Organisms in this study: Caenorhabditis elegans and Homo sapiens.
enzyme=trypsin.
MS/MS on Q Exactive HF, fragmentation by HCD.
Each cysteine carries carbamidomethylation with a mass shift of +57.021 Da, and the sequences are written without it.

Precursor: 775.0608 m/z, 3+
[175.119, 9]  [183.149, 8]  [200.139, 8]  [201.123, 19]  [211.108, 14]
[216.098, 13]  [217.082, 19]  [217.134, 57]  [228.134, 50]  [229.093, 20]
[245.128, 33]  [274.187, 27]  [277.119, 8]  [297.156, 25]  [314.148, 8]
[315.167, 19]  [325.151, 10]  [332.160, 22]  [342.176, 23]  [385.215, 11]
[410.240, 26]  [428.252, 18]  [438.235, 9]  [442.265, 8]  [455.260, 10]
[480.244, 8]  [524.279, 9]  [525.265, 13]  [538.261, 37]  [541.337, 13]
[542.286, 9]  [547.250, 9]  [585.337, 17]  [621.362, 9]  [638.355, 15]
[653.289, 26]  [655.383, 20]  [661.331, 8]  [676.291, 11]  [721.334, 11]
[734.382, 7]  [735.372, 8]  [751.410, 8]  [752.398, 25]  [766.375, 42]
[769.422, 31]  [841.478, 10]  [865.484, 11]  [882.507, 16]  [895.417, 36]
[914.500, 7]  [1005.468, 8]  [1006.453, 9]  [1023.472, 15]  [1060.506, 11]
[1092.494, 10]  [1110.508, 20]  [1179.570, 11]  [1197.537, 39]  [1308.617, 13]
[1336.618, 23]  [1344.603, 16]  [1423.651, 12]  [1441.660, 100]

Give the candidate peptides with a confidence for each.
#1 VQSLLNNIPFSSQEIDRFES (confident)

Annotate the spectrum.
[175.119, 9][unknown]  [183.149, 8][unknown]  [200.139, 8][a2]  [201.123, 19][internal SL]  [211.108, 14][b2-NH3]
[216.098, 13][internal QS]  [217.082, 19][y2-H2O]  [217.134, 57][internal PF-CO]  [228.134, 50][b2]  [229.093, 20][internal NN]
[245.128, 33][internal PF]  [274.187, 27][unknown]  [277.119, 8][internal FE]  [297.156, 25][b3-H2O]  [314.148, 8][internal PFS-H2O]
[315.167, 19][b3]  [325.151, 10][unknown]  [332.160, 22][internal PFS]  [342.176, 23][internal LNN]  [385.215, 11][unknown]
[410.240, 26][b4-H2O]  [428.252, 18][b4]  [438.235, 9][unknown]  [442.265, 8][internal QSLL]  [455.260, 10][internal LLNN]
[480.244, 8][unknown]  [524.279, 9][unknown]  [525.265, 13][unknown]  [538.261, 37][y4]  [541.337, 13][b5]
[542.286, 9][unknown]  [547.250, 9][y9-NH3 2+]  [585.337, 17][unknown]  [621.362, 9][unknown]  [638.355, 15][b6-NH3]
[653.289, 26][y5]  [655.383, 20][b6]  [661.331, 8][unknown]  [676.291, 11][internal PFSSQE]  [721.334, 11][y12 2+]
[734.382, 7][unknown]  [735.372, 8][unknown]  [751.410, 8][b7-H2O]  [752.398, 25][b7-NH3]  [766.375, 42][y6]
[769.422, 31][b7]  [841.478, 10][unknown]  [865.484, 11][b8-NH3]  [882.507, 16][b8]  [895.417, 36][y7]
[914.500, 7][unknown]  [1005.468, 8][y8-H2O]  [1006.453, 9][y8-NH3]  [1023.472, 15][y8]  [1060.506, 11][unknown]
[1092.494, 10][y9-H2O]  [1110.508, 20][y9]  [1179.570, 11][unknown]  [1197.537, 39][y10]  [1308.617, 13][unknown]
[1336.618, 23][unknown]  [1344.603, 16][y11]  [1423.651, 12][y12-H2O]  [1441.660, 100][y12]

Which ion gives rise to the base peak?
The peak at m/z 1441.660 is assigned to y12, which represents the last 12 residues (PFSSQEIDRFES), charge 1+.

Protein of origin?
Vitellogenin-6 (vit-6, P18948, Caenorhabditis elegans), residues 663 to 682.

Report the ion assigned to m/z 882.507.
Assignment for m/z 882.507: b8, i.e. the first 8 residues (VQSLLNNI), charge 1+.

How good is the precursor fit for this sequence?
By calculation the m/z is 775.0570, which means an error of +4.9 ppm.